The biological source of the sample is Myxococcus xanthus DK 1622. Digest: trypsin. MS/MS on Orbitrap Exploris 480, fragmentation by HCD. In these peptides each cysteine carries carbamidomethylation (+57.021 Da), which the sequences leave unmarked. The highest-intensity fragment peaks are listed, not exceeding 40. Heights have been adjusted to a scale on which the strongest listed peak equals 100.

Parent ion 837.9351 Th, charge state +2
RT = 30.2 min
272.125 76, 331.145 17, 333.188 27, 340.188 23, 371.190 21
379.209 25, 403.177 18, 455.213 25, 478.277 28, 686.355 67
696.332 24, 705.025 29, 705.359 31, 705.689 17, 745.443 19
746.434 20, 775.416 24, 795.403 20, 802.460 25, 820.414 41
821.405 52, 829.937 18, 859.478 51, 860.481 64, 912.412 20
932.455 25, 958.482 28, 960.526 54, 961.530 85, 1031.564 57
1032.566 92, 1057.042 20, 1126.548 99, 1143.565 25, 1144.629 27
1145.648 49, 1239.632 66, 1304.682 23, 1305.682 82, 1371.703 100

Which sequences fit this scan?
AEAVCLATGGPGIVFGR
Certainty: 99%

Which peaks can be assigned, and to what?
272.13 is b3 | 331.15 is int. AVC | 371.19 is b4 | 379.21 is y3 | 478.28 is y4 | 745.44 is y7 | 802.46 is y8 | 859.48 is y9 | 960.53 is y10 | 1031.56 is y11 | 1304.68 is y13

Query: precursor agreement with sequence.
Theory gives m/z 837.9352; the error is then -0.2 ppm.